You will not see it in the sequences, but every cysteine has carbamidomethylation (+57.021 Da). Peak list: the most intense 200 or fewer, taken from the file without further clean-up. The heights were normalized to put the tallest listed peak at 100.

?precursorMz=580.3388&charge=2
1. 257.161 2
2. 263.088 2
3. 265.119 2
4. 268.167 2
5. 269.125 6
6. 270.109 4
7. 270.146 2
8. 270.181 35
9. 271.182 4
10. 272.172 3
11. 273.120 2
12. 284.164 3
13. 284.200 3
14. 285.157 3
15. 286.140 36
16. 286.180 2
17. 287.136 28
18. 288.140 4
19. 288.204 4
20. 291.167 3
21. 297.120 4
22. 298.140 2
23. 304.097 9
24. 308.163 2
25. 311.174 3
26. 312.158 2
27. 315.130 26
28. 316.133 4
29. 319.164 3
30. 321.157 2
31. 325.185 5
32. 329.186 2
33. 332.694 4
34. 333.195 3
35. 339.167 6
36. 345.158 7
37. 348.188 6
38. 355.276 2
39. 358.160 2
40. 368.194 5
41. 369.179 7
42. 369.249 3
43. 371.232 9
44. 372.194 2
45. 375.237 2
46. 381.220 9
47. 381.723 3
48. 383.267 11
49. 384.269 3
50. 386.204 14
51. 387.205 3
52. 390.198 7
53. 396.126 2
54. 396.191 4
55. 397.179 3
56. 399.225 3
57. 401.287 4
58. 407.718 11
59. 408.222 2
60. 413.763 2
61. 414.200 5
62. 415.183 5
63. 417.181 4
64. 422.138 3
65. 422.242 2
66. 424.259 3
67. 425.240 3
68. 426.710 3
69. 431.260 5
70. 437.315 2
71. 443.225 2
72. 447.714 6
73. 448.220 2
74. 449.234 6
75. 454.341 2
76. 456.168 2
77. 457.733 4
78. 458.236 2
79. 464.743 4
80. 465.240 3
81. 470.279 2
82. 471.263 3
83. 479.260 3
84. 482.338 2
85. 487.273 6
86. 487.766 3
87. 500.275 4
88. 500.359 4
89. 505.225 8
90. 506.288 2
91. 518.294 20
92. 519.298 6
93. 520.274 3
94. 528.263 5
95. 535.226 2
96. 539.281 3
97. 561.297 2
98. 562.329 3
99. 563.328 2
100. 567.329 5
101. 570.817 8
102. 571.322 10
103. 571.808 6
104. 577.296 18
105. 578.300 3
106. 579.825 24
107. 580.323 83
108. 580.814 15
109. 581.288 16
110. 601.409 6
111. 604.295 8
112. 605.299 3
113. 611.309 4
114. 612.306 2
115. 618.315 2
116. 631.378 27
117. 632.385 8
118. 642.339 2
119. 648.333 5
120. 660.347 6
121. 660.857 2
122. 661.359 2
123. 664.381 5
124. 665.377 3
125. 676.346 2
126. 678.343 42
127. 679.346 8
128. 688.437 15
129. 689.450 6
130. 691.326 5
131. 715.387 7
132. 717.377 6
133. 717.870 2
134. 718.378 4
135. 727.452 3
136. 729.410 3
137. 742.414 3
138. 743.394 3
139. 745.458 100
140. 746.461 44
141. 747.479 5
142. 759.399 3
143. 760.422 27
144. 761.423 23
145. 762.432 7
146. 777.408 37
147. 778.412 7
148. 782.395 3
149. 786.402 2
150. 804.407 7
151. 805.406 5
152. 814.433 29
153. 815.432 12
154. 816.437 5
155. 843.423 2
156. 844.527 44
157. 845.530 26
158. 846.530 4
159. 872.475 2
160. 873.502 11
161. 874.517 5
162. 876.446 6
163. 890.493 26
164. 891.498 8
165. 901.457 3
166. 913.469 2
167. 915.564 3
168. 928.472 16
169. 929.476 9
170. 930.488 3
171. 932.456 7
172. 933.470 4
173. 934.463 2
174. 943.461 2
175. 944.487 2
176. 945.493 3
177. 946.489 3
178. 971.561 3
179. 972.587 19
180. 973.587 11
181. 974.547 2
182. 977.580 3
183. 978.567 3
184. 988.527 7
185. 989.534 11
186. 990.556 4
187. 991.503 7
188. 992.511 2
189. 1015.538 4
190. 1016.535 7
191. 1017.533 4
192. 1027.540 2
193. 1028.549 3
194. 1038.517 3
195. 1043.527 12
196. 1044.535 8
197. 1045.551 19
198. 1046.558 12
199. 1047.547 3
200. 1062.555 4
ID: GLVLVTGATGSGK
Conf.: confident
Modifications: none
Theoretical neutral mass: 1158.6608 Da
Mass error: +1.9 ppm
Matched intensity: 15%
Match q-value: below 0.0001
Observed mass: 1158.663 Da
Matched peaks: 678.34 = y8 | 777.41 = y9 | 270.18 = b3 | 890.49 = y10 | 577.30 = y7 | 383.27 = b4 | 679.35 = y8 M+1 | 891.50 = y10 M+1 | 778.41 = y9 M+1 | 348.19 = y4 | 449.23 = y5 | 271.18 = b3 M+1 | 759.40 = y9-H2O | 971.56 = y11-H2O | 520.27 = y6 | 384.27 = b4 M+1 | 291.17 = y3 | 578.30 = y7 M+1 | 482.34 = b5 | 872.48 = y10-H2O | 454.34 = a5

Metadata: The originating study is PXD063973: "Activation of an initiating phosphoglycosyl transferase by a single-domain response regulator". Organism of origin: Myxococcus xanthus DK 1622. Experimental condition: strain: DK1622 background; material: cells. The digesting enzyme was trypsin. Instrument used: Orbitrap Exploris 480. Fragmentation used: HCD.